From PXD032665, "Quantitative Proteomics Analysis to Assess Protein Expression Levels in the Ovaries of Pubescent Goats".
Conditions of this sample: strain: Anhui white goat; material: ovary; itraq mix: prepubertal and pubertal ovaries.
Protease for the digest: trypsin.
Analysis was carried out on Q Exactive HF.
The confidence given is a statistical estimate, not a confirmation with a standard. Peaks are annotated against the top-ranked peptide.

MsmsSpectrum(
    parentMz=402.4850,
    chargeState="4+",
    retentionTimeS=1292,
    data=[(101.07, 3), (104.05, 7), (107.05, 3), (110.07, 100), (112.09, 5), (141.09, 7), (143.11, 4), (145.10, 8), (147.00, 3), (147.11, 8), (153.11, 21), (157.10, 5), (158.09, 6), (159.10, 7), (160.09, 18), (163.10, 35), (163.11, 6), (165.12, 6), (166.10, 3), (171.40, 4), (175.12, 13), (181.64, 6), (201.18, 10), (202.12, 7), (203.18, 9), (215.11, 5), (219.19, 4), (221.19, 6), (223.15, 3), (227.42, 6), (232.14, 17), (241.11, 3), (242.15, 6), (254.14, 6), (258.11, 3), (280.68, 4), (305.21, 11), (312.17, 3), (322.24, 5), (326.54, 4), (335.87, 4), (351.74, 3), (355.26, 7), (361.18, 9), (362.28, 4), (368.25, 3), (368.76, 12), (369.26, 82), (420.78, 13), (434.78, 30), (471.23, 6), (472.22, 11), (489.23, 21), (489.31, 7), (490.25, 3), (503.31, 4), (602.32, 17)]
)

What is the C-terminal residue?
Arginine, i.e. R.

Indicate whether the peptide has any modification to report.
Yes, namely an iTRAQ 8-plex tag on the N-terminus and an iTRAQ 8-plex tag on K1.

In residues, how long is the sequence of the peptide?
Peptide length = 8 residues.

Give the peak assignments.
y1 175.12, y2 232.14, y3 361.18, y4 489.23, y5 602.32, b1++ 369.26, b2++ 434.78, b3++ 503.31, b3+++ 335.87, y1-NH3 158.09, y2-NH3 215.11, y4-H2O 471.23, y4-NH3 472.22, internal-LQ 242.15, internal-QE 258.11, imm. Q 101.07, imm. M 104.05, imm. H 110.07, imm. R-NH3 112.09, whole tag 305.21

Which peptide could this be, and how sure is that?
[iTRAQ8plex]-K[iTRAQ8plex]MHLQEGR [confident, 99%]

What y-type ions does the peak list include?
y1, y2, y3, y4 and y5.